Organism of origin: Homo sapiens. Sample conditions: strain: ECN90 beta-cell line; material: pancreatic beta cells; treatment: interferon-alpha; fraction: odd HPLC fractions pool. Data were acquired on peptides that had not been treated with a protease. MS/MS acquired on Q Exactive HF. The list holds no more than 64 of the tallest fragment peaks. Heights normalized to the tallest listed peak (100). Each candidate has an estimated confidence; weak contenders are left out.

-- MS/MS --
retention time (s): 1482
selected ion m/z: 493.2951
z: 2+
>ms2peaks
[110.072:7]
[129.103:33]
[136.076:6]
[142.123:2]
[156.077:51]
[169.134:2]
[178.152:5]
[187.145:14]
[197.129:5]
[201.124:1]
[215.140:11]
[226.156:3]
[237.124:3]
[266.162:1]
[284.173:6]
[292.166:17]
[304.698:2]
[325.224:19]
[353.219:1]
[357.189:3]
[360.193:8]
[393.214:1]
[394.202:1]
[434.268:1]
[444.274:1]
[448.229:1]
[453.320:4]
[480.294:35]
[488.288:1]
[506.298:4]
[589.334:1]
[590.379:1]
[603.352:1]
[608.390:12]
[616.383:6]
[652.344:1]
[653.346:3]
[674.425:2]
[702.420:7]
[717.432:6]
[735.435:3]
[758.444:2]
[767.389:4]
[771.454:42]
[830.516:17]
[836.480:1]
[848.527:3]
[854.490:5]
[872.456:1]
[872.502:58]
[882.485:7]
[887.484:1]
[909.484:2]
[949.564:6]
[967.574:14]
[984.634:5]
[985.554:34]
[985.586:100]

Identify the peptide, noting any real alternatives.
ITYKPVKH
Match confidence: 0.99

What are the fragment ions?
{"110.072": "H immonium", "136.076": "Y immonium", "156.077": "y1", "187.145": "a2", "197.129": "b2-H2O", "215.140": "b2", "226.156": "int KP", "266.162": "y2-H2O", "284.173": "y2", "292.166": "int YK", "304.698": "y5²⁺", "325.224": "int KPV", "360.193": "b3-H2O", "393.214": "int TYK", "453.320": "int KPVK", "480.294": "y4", "488.288": "b4-H2O", "506.298": "b4", "603.352": "b5", "608.390": "y5", "674.425": "a6", "702.420": "b6", "771.454": "y6", "830.516": "b7", "854.490": "y7-H2O", "872.502": "y7", "985.586": "parent"}

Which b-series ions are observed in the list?
b2, b4, b5, b6 and b7.

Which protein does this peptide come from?
Small ribosomal subunit protein uS19 (RPS15, P62841), residues 121 to 128.

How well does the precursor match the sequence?
Expected m/z 493.2951; deviation 0.0 ppm.